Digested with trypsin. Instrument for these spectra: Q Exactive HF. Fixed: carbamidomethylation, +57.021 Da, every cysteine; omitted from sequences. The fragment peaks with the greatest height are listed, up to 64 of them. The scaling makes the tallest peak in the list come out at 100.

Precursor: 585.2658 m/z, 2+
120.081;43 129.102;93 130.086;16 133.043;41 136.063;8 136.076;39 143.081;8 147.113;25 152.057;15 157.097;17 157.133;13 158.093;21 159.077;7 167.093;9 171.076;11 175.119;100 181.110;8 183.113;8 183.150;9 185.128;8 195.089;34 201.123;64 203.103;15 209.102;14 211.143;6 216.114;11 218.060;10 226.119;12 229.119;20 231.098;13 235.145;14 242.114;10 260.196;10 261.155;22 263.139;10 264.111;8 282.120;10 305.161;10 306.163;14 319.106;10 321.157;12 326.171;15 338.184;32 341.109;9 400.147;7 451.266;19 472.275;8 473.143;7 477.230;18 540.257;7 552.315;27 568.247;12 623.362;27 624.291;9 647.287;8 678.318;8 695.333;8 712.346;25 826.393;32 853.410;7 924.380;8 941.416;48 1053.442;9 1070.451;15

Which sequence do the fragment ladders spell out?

The 2+ precursor at m/z 585.2658 corresponds to a neutral mass of 1168.517 Da.

We read the y series from the C-terminus, starting from water plus a proton (19.018):
y1 175.119: +156.101 = R
y2 338.184: +163.065 = Y
y3 451.266: +113.082 = L/I
y4 552.315: +101.049 = T
y5 712.346: +160.031 = C(+57.02)
y6 826.393: +114.047 = N
y7 941.416: +115.023 = D
y8 1070.451: +129.035 = E
Remaining mass between the last y ion and MH+: 99.07 = V

It matches VEDNCTIYR, which is 1168.518 Da by calculation. The masses do not tell L from I, so that choice is not read from the ladders.

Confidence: confident, 99%
Marked peaks:
  175.12 y1
  201.12 a2
  941.42 y7
  133.04 imm. C(cam)
  136.08 imm. Y
  338.18 y2
  826.39 y6
  552.32 y4
  712.35 y5
  158.09 y1-17
  229.12 b2
  451.27 y3
  1070.45 y8
  321.16 y2-17
  1053.44 y8-17
  924.38 y7-17